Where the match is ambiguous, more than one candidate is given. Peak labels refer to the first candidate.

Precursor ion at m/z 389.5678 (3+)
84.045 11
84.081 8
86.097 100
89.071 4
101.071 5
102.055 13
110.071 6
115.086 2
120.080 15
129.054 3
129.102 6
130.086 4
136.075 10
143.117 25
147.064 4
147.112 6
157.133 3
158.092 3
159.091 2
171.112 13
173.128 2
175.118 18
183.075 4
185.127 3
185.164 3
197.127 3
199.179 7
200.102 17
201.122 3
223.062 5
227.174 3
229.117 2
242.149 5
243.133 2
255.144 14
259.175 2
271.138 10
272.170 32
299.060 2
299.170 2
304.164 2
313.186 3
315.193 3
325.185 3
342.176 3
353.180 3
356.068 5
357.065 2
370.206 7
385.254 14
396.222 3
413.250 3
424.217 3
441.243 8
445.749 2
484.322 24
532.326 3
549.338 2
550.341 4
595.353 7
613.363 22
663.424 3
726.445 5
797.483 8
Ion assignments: y1 +R (175.12), y2 +P (272.17), y3 +I (385.25), y4 +V (484.32), y5 +E (613.36), y6 +L (726.45), y7 +A (797.48), b2 +AV (171.11), b3 +A (242.15), b4 +Q (370.21), b5 +A (441.24), y1-NH3 (158.09), y2-NH3 (255.14), y5-H2O (595.35), b4-NH3 (353.18), b5-NH3 (424.22), a2 (143.12), a5 (413.25), int. AL-CO (157.13), int. AL (185.13), int. AQ (200.10), int. EV-CO (201.12), int. EV (229.12), int. LE (243.13), int. AQA (271.14), int. VAQ (299.17), int. QAL (313.19), Imm-E-H2O (84.05), Imm-L/I (86.10), Imm-Q (101.07), Imm-E (102.06)
Sequence: AVAQALEVIPR, probability 99%
Modified residues: none; Molecular formula: C52H91N15O15; Mass error: -0.3 ppm; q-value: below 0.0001; Source protein: T-complex protein 1 subunit gamma (CCT3, A0A671URF2); Position in protein: 438-448

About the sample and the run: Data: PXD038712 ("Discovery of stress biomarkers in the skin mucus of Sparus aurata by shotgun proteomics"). The sample was sourced from Sparus aurata. Proteolytic enzyme: trypsin. What were the spectra measured on? Q Exactive.